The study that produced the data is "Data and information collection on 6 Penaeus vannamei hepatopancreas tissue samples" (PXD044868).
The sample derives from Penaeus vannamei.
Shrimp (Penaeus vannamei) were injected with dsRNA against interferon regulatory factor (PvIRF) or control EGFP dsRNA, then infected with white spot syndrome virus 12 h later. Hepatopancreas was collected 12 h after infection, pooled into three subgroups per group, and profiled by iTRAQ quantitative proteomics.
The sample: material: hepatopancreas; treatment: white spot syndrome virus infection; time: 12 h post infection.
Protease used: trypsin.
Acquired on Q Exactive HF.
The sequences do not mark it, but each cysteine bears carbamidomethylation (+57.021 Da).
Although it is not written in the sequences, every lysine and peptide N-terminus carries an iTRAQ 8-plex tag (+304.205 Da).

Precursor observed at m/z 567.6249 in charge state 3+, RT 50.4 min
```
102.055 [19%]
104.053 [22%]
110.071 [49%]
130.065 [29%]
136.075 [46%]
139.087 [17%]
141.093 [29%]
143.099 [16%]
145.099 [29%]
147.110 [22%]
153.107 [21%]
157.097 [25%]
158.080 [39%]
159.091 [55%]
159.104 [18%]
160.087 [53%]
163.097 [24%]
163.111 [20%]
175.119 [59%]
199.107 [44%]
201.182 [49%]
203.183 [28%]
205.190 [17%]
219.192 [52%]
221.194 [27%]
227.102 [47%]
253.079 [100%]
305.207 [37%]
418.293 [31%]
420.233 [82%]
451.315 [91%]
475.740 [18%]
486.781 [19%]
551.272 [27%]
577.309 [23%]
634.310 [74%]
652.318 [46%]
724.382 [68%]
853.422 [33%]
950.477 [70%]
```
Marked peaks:
102.055,E immonium
104.053,M immonium
175.119,y1+
420.233,b1+
475.740,y8++
551.272,b2+
577.309,y5+
634.310,b3-H2O+
652.318,b3+
724.382,y6+
853.422,y7+
950.477,y8+
Hits:
- DMTVPEFSAMIR, very strong
Molecular formula: C67[13C]7H121N18[15N]O22S2 | Monoisotopic mass: 1699.8580 Da | Matched intensity: 34% | Bond coverage: 8 of 11 | Precursor neutral mass: 1699.853 Da | Cleavage: one end was not made by the enzyme